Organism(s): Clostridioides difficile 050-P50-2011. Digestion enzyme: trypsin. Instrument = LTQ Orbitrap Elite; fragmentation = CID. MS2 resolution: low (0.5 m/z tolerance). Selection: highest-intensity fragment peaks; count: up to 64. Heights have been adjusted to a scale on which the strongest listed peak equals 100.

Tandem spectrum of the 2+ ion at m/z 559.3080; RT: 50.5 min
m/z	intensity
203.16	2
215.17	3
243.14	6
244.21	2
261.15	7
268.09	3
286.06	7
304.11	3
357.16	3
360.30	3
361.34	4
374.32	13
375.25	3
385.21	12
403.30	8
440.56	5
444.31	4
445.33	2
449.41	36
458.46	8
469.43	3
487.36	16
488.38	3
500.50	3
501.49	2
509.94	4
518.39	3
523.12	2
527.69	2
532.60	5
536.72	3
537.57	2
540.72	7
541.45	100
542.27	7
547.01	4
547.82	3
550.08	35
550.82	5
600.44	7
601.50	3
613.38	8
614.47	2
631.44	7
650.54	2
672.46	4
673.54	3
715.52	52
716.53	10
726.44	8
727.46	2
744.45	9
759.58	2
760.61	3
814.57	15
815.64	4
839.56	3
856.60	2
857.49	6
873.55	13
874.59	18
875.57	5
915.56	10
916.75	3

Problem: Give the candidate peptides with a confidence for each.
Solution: DSTVDIIINK
Posterior probability: 0.99
Other candidates: -

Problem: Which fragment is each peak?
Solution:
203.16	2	b2
215.17	3	unknown
243.14	6	unknown
244.21	2	unknown
261.15	7	y2
268.09	3	unknown
286.06	7	unknown
304.11	3	b3
357.16	3	unknown
360.30	3	unknown
361.34	4	unknown
374.32	13	y3
375.25	3	unknown
385.21	12	b4-H2O
403.30	8	b4
440.56	5	unknown
444.31	4	unknown
445.33	2	unknown
449.41	36	y8-H2O++
458.46	8	unknown
469.43	3	y4-H2O
487.36	16	y4
488.38	3	y4 isotope
500.50	3	unknown
501.49	2	unknown
509.94	4	unknown
518.39	3	b5
523.12	2	unknown
527.69	2	unknown
532.60	5	unknown
536.72	3	unknown
537.57	2	unknown
540.72	7	unknown
541.45	100	unknown
542.27	7	unknown
547.01	4	unknown
547.82	3	unknown
550.08	35	parent-H2O++
550.82	5	unknown
600.44	7	y5
601.50	3	y5 isotope
613.38	8	b6-H2O
614.47	2	b6-H2O isotope
631.44	7	b6
650.54	2	unknown
672.46	4	unknown
673.54	3	unknown
715.52	52	y6
716.53	10	y6 isotope
726.44	8	b7-H2O
727.46	2	b7-H2O isotope
744.45	9	b7
759.58	2	unknown
760.61	3	unknown
814.57	15	y7
815.64	4	y7 isotope
839.56	3	b8-H2O
856.60	2	unknown
857.49	6	b8
873.55	13	unknown
874.59	18	unknown
875.57	5	unknown
915.56	10	y8
916.75	3	y8 isotope